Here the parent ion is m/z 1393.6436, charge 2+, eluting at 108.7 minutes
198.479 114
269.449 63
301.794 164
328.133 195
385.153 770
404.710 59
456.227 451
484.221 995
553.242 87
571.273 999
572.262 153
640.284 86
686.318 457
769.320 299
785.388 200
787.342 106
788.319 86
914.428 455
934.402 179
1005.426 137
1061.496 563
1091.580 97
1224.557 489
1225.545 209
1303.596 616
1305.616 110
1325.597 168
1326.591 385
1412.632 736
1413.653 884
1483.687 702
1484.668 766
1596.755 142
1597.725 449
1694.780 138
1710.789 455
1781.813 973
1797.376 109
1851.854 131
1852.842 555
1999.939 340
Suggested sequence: C(+39.99)LAGVSSEFAANLASTYFEVDTSHAR (prob. 0.70)
Assigned peaks:
198.479 114 ?
269.449 63 ?
301.794 164 ?
328.133 195 b3
385.153 770 b4
404.710 59 ?
456.227 451 a5
484.221 995 b5
553.242 87 b6-18
571.273 999 ?
572.262 153 ?
640.284 86 b7-18
686.318 457 y6
769.320 299 b8-18
785.388 200 y7
787.342 106 ?
788.319 86 ?
914.428 455 y8
934.402 179 b9
1005.426 137 b10
1061.496 563 y9
1091.580 97 ?
1224.557 489 y10
1225.545 209 ?
1303.596 616 b13
1305.616 110 ?
1325.597 168 y11
1326.591 385 ?
1412.632 736 y12
1413.653 884 ?
1483.687 702 y13
1484.668 766 ?
1596.755 142 y14
1597.725 449 ?
1694.780 138 ?
1710.789 455 y15
1781.813 973 y16
1797.376 109 ?
1851.854 131 ?
1852.842 555 ?
1999.939 340 y18

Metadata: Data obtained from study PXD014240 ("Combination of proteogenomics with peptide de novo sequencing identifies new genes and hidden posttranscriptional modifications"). Organism(s): Sordaria macrospora. Sample conditions: strain: R19027 (wild type); genotype: wild type; genome: PRJNA391581; material: mycelium; time: 7 days; medium: BMM liquid medium; method: trypsin digestion, pH 8. Protease for the digest: trypsin.